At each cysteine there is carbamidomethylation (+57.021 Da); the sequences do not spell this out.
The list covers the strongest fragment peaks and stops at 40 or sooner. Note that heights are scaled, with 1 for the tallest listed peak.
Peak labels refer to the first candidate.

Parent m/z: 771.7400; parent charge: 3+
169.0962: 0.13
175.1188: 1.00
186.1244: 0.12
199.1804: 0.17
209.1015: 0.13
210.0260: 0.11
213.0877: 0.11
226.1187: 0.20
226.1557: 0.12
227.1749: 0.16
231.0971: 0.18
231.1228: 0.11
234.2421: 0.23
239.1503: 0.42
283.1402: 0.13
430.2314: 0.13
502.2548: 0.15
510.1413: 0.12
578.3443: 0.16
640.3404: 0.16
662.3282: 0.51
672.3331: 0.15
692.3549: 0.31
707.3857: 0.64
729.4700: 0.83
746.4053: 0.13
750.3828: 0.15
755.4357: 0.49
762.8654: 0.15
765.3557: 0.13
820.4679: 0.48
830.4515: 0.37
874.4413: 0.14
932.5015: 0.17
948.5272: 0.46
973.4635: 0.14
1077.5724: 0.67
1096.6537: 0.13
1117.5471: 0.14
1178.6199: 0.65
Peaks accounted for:
- y1 +R, 175.1188
- y4 +QFK, 578.3443
- y5 +E, 707.3857
- y6 +L, 820.4679
- y7 +Q, 948.5272
- y8 +E, 1077.5724
- y9 +T, 1178.6199
- y16+++, 640.3404
- b2-H2O, 239.1503
- b7-NH3, 746.4053
- b9-H2O++, 502.2548
- int(TE-H2O), 213.0877
- int(TE), 231.0971
Peptide: QKHAQAVEELTEQLEQFKR as its M+1 isotope (0.90)
PTMs: none; Elemental formula: C100H162N30O33; Calculated monoisotopic mass: 2311.1921 Da; Matched intensity: 48%; Protein: Myosin-11 (MYH11, P35749); Location: 1199-1217; Species: Homo sapiens; Precursor neutral mass: 2312.198 Da (M+1 peak); Order taken from the database: Q1-H3, A4-L10, Q16-K18

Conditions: organism=Homo sapiens. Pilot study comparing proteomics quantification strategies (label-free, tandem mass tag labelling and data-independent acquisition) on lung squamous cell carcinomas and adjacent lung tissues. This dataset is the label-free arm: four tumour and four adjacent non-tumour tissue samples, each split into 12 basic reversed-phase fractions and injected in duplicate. Sample conditions: material: lung tissue; clinical group: adjacent non-tumor lung; method: label-free LC-MS/MS, Q Exactive, basic reversed-phase fractionation; fraction: bRPLC fraction 11. Protease used: trypsin. Fragmentation | HCD.